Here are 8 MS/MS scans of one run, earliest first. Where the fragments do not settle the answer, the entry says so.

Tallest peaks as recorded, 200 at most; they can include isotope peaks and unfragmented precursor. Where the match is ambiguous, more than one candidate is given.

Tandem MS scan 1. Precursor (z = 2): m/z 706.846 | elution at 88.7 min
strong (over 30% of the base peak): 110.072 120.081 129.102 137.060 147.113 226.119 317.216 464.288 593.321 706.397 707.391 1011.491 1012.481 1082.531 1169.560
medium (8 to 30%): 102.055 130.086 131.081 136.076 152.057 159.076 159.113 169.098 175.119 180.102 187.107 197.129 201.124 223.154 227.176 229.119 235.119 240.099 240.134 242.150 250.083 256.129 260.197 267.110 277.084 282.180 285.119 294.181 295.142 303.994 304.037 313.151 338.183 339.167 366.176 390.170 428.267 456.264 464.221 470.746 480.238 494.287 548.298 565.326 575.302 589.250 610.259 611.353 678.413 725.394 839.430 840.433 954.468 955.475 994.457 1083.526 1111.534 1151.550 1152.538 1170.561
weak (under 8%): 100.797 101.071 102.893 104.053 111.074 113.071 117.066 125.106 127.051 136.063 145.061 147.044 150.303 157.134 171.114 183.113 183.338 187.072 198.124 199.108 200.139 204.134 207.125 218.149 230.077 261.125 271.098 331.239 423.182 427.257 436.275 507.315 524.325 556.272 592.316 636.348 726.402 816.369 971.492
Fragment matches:
147.11 y1
260.20 y2
317.22 y3
464.29 y4
611.35 y5
725.39 y6
840.43 y7
954.47 y8
1011.49 y9
1082.53 y10
1169.56 y11
145.06 b2
129.10 y1-H2O
130.09 y1-NH3
994.46 y9-NH3
1151.55 y11-H2O
1152.54 y11-NH3
127.05 b2-H2O
226.12 b3-H2O
313.15 b4-H2O
117.07 a2
120.08 imm(F)
726.40 y6 isotope
955.48 y8 isotope
1083.53 y10 isotope
1170.56 y11 isotope
Putative peptide: GSVSAGNN[+0.9840]NFFGLK (0.75) or GSVSAGN[+0.9840]NNFFGLK (0.20) or GSVSAGNNN[+0.9840]FFGLK (0.05)

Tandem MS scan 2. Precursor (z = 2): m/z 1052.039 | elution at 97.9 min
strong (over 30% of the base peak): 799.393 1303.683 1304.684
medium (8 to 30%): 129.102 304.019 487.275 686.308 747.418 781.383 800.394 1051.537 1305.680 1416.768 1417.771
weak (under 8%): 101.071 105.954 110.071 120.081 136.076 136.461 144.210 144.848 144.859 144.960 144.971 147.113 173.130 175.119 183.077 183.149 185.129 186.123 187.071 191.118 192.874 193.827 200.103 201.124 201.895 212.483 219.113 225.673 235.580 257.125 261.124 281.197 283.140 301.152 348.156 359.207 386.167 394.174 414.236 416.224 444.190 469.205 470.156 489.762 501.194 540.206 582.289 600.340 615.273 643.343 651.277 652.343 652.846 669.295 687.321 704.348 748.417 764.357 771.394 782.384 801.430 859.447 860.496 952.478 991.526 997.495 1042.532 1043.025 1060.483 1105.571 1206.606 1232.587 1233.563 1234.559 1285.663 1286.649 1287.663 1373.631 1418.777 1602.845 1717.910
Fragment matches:
175.12 y1
359.21 y3
416.22 y4
600.34 y6
747.42 y7
860.50 y8
991.53 y9
1105.57 y10
1303.68 y12
652.34 y12++
1416.77 y13
200.10 b2
257.13 b3
386.17 b4
501.19 b5
686.31 b7
799.39 b8
997.50 b10
1285.66 y12-H2O
1286.65 y12-NH3
643.34 y12-H2O++
183.08 b2-NH3
540.21 b6-H2O
781.38 b8-H2O
771.39 a8
1042.53 precursor-H2O++
1043.03 precursor-NH3++
1051.54 precursor++
185.13 int IA
186.12 int GK
187.07 int GE
301.15 int N[+0.9840]GK
414.24 int N[+0.9840]GKL
444.19 int PTNM
101.07 imm(Q)
120.08 imm(F)
652.85 y12++ isotope
748.42 y7 isotope
782.38 b8-H2O isotope
800.39 b8 isotope
1287.66 y12-NH3 isotope
1304.68 y12 isotope
1305.68 y12 2nd isotope
1417.77 y13 isotope
1418.78 y13 2nd isotope
Putative peptide: AQGEN[+0.9840]GKLPTNMIFIAGPSR selected as M+1 (0.90)

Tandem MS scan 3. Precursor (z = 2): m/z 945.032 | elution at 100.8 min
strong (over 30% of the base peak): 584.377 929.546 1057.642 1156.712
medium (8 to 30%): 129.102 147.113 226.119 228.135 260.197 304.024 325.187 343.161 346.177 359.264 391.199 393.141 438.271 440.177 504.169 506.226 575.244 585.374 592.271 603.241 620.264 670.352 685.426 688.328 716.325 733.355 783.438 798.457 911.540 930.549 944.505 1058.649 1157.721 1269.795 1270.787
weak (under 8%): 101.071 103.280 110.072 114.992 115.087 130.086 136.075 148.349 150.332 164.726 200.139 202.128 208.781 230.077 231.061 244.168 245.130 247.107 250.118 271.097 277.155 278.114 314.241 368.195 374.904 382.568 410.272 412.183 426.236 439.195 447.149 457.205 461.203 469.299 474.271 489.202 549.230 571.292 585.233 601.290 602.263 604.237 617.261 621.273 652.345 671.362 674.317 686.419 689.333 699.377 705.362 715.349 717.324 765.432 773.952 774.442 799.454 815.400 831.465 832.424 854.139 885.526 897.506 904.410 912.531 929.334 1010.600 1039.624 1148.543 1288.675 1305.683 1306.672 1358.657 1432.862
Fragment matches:
147.11 y1
260.20 y2
359.26 y3
584.38 y5
685.43 y6
929.55 y8
1057.64 y9
1156.71 y10
1269.80 y11
1432.86 y12
773.95 y13++
831.47 y14++
228.14 b3
343.16 b4
457.21 b5
620.26 b6
733.36 b7
832.42 b8
1305.68 b12
129.10 y1-H2O
130.09 y1-NH3
911.54 y8-H2O
1039.62 y9-H2O
439.20 b5-H2O
440.18 b5-NH3
602.26 b6-H2O
603.24 b6-NH3
716.33 b7-NH3
815.40 b8-NH3
101.07 a2
200.14 a3
592.27 a6
705.36 a7
226.12 int PQ
230.08 int N[+0.9840]N
245.13 int PF
250.12 int NY-CO
277.16 int YI
278.11 int NY
325.19 int PQV
346.18 int PFT
391.20 int NYI
393.14 int N[+0.9840]NY
426.24 int TPQV
438.27 int PQVL
474.27 int KPFT
506.23 int N[+0.9840]NYI
571.29 int PFTPQ
670.35 int PFTPQV
136.08 imm(Y)
621.27 b6 isotope
717.32 b7-NH3 isotope
930.55 y8 isotope
1058.65 y9 isotope
1157.72 y10 isotope
Putative peptide: AGVN[+0.9840]NYIVKPFTPQVLK (0.98)

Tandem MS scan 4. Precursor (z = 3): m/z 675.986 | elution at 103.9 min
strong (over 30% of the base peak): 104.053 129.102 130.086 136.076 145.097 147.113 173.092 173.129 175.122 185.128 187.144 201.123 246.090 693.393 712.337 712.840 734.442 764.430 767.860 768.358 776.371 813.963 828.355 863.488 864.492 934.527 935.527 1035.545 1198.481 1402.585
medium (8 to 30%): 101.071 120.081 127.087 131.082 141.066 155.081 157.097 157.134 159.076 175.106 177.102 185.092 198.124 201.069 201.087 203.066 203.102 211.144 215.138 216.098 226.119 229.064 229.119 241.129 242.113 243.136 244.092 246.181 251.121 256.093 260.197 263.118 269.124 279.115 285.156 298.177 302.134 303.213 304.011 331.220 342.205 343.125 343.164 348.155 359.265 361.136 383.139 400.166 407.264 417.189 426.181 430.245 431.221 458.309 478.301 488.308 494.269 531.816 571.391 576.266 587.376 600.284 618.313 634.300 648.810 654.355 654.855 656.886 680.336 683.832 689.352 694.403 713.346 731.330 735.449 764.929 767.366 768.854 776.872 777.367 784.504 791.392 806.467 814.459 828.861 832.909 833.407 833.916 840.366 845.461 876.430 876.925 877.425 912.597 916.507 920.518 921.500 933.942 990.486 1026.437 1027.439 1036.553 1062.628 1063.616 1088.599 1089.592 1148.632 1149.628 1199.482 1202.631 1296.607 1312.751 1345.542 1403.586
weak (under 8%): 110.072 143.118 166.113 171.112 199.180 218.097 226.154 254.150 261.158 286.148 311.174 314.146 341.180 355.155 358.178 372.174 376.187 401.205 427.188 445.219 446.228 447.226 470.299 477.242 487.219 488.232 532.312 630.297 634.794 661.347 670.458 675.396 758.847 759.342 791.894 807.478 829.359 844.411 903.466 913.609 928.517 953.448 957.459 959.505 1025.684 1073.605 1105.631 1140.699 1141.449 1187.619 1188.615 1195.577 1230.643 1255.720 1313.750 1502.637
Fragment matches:
175.12 y1
331.22 y2
166.11 y2++
431.22 y7++
990.49 y8
634.30 y10++
683.83 y11++
712.34 y12++
776.37 y13++
832.91 y14++
876.43 y15++
933.94 y16++
159.08 b2
361.14 b4
600.28 y5-NH3
731.33 y6-NH3
844.41 y7-NH3
767.37 y13-H2O++
767.86 y13-NH3++
141.07 b2-H2O
256.09 b3-H2O
343.13 b4-H2O
131.08 a2
101.07 imm(Q)
104.05 imm(M)
136.08 imm(Y)
712.84 y12++ isotope
713.35 y12++ 2nd isotope
768.36 y13-NH3++ isotope
768.85 y13-NH3++ 2nd isotope
776.87 y13++ isotope
777.37 y13++ 2nd isotope
833.41 y14++ isotope
833.92 y14++ 2nd isotope
876.93 y15++ isotope
877.43 y15++ 2nd isotope
Putative peptide: GTDSIQGVYNEIMGNDRR selected as M+1 (0.90)

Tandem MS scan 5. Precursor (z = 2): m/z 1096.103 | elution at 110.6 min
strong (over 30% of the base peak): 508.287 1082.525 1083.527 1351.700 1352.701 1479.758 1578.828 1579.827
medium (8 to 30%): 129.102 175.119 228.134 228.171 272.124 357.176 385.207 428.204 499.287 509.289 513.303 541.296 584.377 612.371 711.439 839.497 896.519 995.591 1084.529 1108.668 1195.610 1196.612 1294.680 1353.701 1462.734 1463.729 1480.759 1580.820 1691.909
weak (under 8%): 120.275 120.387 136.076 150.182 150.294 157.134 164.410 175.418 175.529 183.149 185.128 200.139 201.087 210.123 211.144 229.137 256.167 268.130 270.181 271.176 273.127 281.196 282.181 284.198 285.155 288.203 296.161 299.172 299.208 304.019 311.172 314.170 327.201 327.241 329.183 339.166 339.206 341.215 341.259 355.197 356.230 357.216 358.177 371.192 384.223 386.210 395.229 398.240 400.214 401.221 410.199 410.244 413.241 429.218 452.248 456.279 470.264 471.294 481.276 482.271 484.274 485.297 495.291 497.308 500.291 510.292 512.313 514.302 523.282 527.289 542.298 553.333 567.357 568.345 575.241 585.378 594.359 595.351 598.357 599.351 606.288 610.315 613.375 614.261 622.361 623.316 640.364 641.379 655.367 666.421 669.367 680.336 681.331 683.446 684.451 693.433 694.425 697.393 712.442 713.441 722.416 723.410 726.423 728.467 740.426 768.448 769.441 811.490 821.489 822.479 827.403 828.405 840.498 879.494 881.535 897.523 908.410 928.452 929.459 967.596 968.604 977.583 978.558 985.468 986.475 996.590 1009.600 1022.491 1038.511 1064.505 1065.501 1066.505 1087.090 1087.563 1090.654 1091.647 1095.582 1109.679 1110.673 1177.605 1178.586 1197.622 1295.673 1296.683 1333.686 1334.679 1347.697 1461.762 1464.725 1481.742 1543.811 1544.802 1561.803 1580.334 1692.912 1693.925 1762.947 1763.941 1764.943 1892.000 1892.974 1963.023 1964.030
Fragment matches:
175.12 y1
288.20 y2
508.29 y4
623.32 y5
680.34 y6
827.40 y7
928.45 y8
985.47 y9
1082.53 y10
1195.61 y11
1294.68 y12
1351.70 y13
1479.76 y14
1578.83 y15
1691.91 y16
1762.95 y17
1892.00 y18
1963.02 y19
228.17 b2
299.21 b3
499.29 b5
612.37 b6
711.44 b7
839.50 b8
896.52 b9
995.59 b10
1108.67 b11
271.18 y2-NH3
606.29 y5-NH3
1064.51 y10-H2O
1065.50 y10-NH3
1177.61 y11-H2O
1178.59 y11-NH3
1333.69 y13-H2O
1334.68 y13-NH3
1462.73 y14-NH3
1561.80 y15-NH3
211.14 b2-NH3
281.20 b3-H2O
282.18 b3-NH3
410.24 b4-H2O
481.28 b5-H2O
594.36 b6-H2O
693.43 b7-H2O
821.49 b8-H2O
822.48 b8-NH3
879.49 b9-NH3
977.58 b10-H2O
978.56 b10-NH3
1090.65 b11-H2O
471.29 a5
584.38 a6
683.45 a7
967.60 a10
1087.09 precursor-NH3++
157.13 int AI-CO
185.13 int AI
200.14 int KA
201.09 int AE
228.13 int VQ
270.18 int GVI
272.12 int AEA
284.20 int AIV
285.16 int VQG
296.16 int EAI-H2O
311.17 int KAE-H2O
314.17 int EAI
329.18 int KAE
341.22 int IVQ
384.22 int VQGV
385.21 int AEAI
398.24 int IVQG
413.24 int EAIV
136.08 imm(Y)
229.14 int VQ isotope
273.13 int AEA isotope
386.21 int AEAI isotope
500.29 b5 isotope
509.29 y4 isotope
510.29 y4 2nd isotope
585.38 a6 isotope
613.38 b6 isotope
684.45 a7 isotope
712.44 b7 isotope
713.44 b7 2nd isotope
828.41 y7 isotope
840.50 b8 isotope
897.52 b9 isotope
929.46 y8 isotope
968.60 a10 isotope
986.48 y9 isotope
996.59 b10 isotope
1066.51 y10-NH3 isotope
1083.53 y10 isotope
1084.53 y10 2nd isotope
1109.68 b11 isotope
1110.67 b11 2nd isotope
1196.61 y11 isotope
1197.62 y11 2nd isotope
1295.67 y12 isotope
1296.68 y12 2nd isotope
1352.70 y13 isotope
1353.70 y13 2nd isotope
1463.73 y14-NH3 isotope
1464.73 y14-NH3 2nd isotope
1480.76 y14 isotope
1579.83 y15 isotope
1580.82 y15 2nd isotope
1692.91 y16 isotope
1693.93 y16 2nd isotope
1763.94 y17 isotope
1764.94 y17 2nd isotope
1964.03 y19 isotope
Putative peptide: VKAEAIVQGVIPGTFGDGYIR selected as M+1 (0.99)

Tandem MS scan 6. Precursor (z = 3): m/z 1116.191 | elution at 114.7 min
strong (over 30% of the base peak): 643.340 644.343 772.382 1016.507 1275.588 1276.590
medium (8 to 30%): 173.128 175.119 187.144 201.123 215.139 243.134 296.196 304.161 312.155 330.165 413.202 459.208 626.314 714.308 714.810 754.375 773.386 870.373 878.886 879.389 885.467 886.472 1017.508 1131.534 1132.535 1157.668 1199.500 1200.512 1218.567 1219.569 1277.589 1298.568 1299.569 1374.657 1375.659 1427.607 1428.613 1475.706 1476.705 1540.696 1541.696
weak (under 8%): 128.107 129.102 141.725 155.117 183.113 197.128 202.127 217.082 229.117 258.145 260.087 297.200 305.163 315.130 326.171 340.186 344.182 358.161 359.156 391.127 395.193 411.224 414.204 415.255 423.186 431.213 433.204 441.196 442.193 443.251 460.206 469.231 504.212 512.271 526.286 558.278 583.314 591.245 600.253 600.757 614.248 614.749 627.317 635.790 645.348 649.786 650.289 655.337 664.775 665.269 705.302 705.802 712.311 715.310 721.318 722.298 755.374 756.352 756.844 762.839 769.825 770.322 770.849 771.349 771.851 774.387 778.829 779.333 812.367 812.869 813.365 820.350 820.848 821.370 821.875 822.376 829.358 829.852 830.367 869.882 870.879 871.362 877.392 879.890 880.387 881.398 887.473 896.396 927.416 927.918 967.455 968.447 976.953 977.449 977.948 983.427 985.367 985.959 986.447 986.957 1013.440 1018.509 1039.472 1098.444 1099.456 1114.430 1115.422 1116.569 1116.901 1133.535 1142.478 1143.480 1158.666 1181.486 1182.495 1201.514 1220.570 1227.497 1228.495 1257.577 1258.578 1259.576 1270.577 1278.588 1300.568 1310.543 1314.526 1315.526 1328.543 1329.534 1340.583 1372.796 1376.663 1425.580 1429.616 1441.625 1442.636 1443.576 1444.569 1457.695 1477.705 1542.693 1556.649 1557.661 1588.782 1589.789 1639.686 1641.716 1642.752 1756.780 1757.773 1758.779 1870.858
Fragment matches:
175.12 y1
304.16 y2
433.20 y3
643.34 y5
772.38 y6
885.47 y7
1016.51 y8
1131.53 y9
1218.57 y10
1275.59 y11
1374.66 y12
1475.71 y13
1588.78 y14
201.12 b2
443.25 b4
558.28 b5
1013.44 b9
1142.48 b10
1199.50 b11
600.25 b11++
1298.57 b12
649.79 b12++
1427.61 b13
714.31 b13++
1540.70 b14
770.85 b14++
821.37 b15++
1756.78 b16
878.89 b16++
985.96 b18++
626.31 y5-NH3
754.38 y6-H2O
1257.58 y11-H2O
1457.70 y13-H2O
183.11 b2-H2O
296.20 b3-H2O
1181.49 b11-H2O
591.25 b11-H2O++
705.30 b13-H2O++
812.37 b15-H2O++
869.88 b16-H2O++
976.95 b18-H2O++
173.13 a2
415.26 a4
1270.58 a12
187.14 int TI-CO
197.13 int TI-H2O
215.14 int TI
217.08 int TD
229.12 int VE
243.13 int IE
258.15 int TVG
260.09 int GSD
312.16 int ITD-H2O
326.17 int TIE-H2O
330.17 int ITD
340.19 int IEP
344.18 int TIE
358.16 int IED
359.16 int VGSD
391.13 int GSDM
431.21 int TDIT
459.21 int TIED
469.23 int EPLE
202.13 b2 isotope
297.20 b3-H2O isotope
305.16 y2 isotope
600.76 b11++ isotope
627.32 y5-NH3 isotope
644.34 y5 isotope
645.35 y5 2nd isotope
650.29 b12++ isotope
705.80 b13-H2O++ isotope
714.81 b13++ isotope
715.31 b13++ 2nd isotope
755.37 y6-H2O isotope
771.35 b14++ isotope
771.85 b14++ 2nd isotope
773.39 y6 isotope
774.39 y6 2nd isotope
812.87 b15-H2O++ isotope
813.37 b15-H2O++ 2nd isotope
821.88 b15++ isotope
822.38 b15++ 2nd isotope
879.39 b16++ isotope
879.89 b16++ 2nd isotope
880.39 b16++ 3rd isotope
886.47 y7 isotope
887.47 y7 2nd isotope
977.45 b18-H2O++ isotope
977.95 b18-H2O++ 2nd isotope
1017.51 y8 isotope
1018.51 y8 2nd isotope
1132.54 y9 isotope
1133.54 y9 2nd isotope
1143.48 b10 isotope
1182.50 b11-H2O isotope
1200.51 b11 isotope
1201.51 b11 2nd isotope
1219.57 y10 isotope
1220.57 y10 2nd isotope
1258.58 y11-H2O isotope
1259.58 y11-H2O 2nd isotope
1276.59 y11 isotope
1277.59 y11 2nd isotope
1278.59 y11 3rd isotope
1299.57 b12 isotope
1300.57 b12 2nd isotope
1375.66 y12 isotope
1376.66 y12 2nd isotope
1428.61 b13 isotope
1429.62 b13 2nd isotope
1476.71 y13 isotope
1477.71 y13 2nd isotope
1541.70 b14 isotope
1542.69 b14 2nd isotope
1589.79 y14 isotope
1757.77 b16 isotope
1758.78 b16 2nd isotope
Putative peptide: VTIEDC[+57.0215]GTHEGVEITDITVGSDMIEPLEER selected as M+2 (0.99)

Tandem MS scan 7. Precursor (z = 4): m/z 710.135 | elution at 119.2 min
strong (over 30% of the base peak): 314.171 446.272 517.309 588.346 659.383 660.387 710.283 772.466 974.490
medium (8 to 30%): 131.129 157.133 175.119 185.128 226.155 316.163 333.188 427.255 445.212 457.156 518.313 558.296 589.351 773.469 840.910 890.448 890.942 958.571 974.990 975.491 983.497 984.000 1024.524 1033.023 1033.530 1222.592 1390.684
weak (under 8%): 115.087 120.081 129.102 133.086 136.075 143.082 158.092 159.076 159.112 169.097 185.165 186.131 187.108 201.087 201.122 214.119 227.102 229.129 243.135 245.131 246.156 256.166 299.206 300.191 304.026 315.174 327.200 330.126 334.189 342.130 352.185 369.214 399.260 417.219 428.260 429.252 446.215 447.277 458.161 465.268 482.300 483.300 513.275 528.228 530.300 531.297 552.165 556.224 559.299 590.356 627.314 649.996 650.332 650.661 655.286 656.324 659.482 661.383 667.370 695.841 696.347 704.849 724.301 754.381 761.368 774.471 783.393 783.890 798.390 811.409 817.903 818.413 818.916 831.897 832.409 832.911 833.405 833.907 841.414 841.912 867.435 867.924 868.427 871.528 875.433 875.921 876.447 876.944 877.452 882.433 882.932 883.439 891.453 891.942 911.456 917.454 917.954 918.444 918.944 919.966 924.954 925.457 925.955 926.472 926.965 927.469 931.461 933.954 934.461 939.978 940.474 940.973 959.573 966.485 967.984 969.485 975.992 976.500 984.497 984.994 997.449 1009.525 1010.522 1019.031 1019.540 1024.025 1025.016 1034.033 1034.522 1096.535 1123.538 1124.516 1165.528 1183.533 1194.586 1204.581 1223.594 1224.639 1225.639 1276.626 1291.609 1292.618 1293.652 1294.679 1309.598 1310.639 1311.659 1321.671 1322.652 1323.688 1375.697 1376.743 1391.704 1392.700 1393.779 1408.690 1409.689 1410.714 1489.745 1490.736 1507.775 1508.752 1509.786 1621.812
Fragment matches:
175.12 y1
246.16 y2
333.19 y3
446.27 y4
517.31 y5
588.35 y6
659.38 y7
772.47 y8
871.53 y9
958.57 y10
185.13 b2
314.17 b3
427.26 b4
558.30 b5
783.39 b14++
840.91 b15++
890.45 b16++
939.98 b17++
983.50 b18++
1033.02 b19++
158.09 y1-NH3
229.13 y2-NH3
316.16 y3-NH3
428.26 y4-H2O
1019.03 y20-NH3++
931.46 b17-NH3++
974.49 b18-H2O++
1024.03 b19-H2O++
1024.52 b19-NH3++
157.13 a2
399.26 a4
530.30 a5
115.09 int AA-CO
143.08 int AA
159.08 int SA
159.11 int VS-CO
169.10 int VS-H2O
187.11 int VS
201.09 int AE
201.12 int LS
214.12 int AAA
226.16 int PK
227.10 int PE
243.14 int EL
245.13 int LM
256.17 int IAA
300.19 int SVI
327.20 int IAAA
342.13 int PED
445.21 int AELM
457.16 int PEDD
556.22 int PEDDV
186.13 b2 isotope
315.17 b3 isotope
334.19 y3 isotope
446.22 int AELM isotope
447.28 y4 isotope
458.16 int PEDD isotope
518.31 y5 isotope
559.30 b5 isotope
589.35 y6 isotope
590.36 y6 2nd isotope
660.39 y7 isotope
773.47 y8 isotope
774.47 y8 2nd isotope
783.89 b14++ isotope
841.41 b15++ isotope
841.91 b15++ 2nd isotope
890.94 b16++ isotope
940.47 b17++ isotope
940.97 b17++ 2nd isotope
959.57 y10 isotope
974.99 b18-H2O++ isotope
975.49 b18-H2O++ 2nd isotope
975.99 b18-H2O++ 3rd isotope
984.00 b18++ isotope
984.50 b18++ 2nd isotope
984.99 b18++ 3rd isotope
1019.54 y20-NH3++ isotope
1033.53 b19++ isotope
1034.03 b19++ 2nd isotope
Putative peptide: IAELMPKPESKPEDDVVSVIAAALSAR selected as M+1 (0.99)

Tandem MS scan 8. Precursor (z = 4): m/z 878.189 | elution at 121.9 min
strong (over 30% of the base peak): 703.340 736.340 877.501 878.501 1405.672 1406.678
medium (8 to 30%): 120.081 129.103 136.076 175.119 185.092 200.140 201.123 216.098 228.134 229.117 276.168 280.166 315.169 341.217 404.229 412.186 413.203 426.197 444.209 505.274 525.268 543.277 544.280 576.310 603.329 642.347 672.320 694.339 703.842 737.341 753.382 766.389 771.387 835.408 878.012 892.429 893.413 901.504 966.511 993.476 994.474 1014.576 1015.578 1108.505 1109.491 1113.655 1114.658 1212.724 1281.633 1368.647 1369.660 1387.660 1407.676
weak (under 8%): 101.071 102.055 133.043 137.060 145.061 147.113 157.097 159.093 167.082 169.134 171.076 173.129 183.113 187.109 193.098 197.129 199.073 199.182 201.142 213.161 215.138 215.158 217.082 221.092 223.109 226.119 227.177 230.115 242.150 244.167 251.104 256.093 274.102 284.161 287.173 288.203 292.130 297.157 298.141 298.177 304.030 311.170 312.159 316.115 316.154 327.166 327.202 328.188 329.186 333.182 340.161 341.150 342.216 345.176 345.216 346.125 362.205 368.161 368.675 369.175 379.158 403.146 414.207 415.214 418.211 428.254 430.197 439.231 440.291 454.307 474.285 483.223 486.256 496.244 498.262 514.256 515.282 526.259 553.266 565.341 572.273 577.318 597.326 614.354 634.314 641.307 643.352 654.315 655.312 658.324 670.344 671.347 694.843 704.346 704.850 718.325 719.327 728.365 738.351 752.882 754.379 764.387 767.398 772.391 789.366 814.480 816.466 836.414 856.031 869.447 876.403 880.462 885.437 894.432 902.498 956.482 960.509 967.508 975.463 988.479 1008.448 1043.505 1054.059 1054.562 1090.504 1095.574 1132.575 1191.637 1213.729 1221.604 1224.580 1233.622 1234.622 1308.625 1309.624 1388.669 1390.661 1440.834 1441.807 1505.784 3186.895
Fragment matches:
175.12 y1
276.17 y2
404.23 y3
505.27 y4
576.31 y5
736.34 y6
368.68 y6++
835.41 y7
418.21 y7++
892.43 y8
993.48 y9
1108.51 y10
1308.63 y12
1405.67 y13
703.34 y13++
752.88 y14++
229.12 b2
316.15 b3
444.21 b4
543.28 b5
672.32 b6
771.39 b7
885.44 b9
1043.51 b11
718.33 y6-H2O
975.46 y9-H2O
1090.50 y10-H2O
1387.66 y13-H2O
694.34 y13-H2O++
298.14 b3-H2O
426.20 b4-H2O
525.27 b5-H2O
654.32 b6-H2O
753.38 b7-H2O
201.12 a2
515.28 a5
129.10 int VG-CO
157.10 int VG
167.08 int PS-H2O
169.13 int VP-CO
185.09 int PS
197.13 int VP
199.07 int SE-H2O
199.18 int II-CO
200.14 int QV-CO
213.16 int IV
216.10 int SQ
217.08 int SE
223.11 int SY-CO
227.18 int II
228.13 int QV
230.12 int TQ
242.15 int QI
251.10 int SY
256.09 int DTG-H2O
274.10 int DTG
280.17 int PSL-H2O
284.16 int VPS
292.13 int YQ
297.16 int SQV-H2O
298.18 int PSL
315.17 int SQV
327.20 int NIV
328.19 int VEV
341.22 int IIN
379.16 int SYQ
413.20 int PSLD
101.07 imm(Q)
102.06 imm(E)
133.04 imm(C(cam))
136.08 imm(Y)
201.14 int QV-CO isotope
369.18 y6++ isotope
414.21 int PSLD isotope
415.21 int PSLD 2nd isotope
544.28 b5 isotope
577.32 y5 isotope
655.31 b6-H2O isotope
694.84 y13-H2O++ isotope
703.84 y13++ isotope
704.35 y13++ 2nd isotope
704.85 y13++ 3rd isotope
719.33 y6-H2O isotope
737.34 y6 isotope
738.35 y6 2nd isotope
754.38 b7-H2O isotope
772.39 b7 isotope
836.41 y7 isotope
994.47 y9 isotope
1309.62 y12 isotope
1388.67 y13-H2O isotope
1406.68 y13 isotope
1407.68 y13 2nd isotope
Putative peptide: DLSQVEVGGASESYQIINIVPSLDTGVC[+57.0215]ATQTR selected as M+2 (0.95)

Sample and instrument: Origin (species): Helicobacter cinaedi CCUG 18818 = ATCC BAA-847. Experimental condition: strain: ATCC BAA-847. Proteolytic enzyme: trypsin. For these measurements the instrument was Q Exactive HF.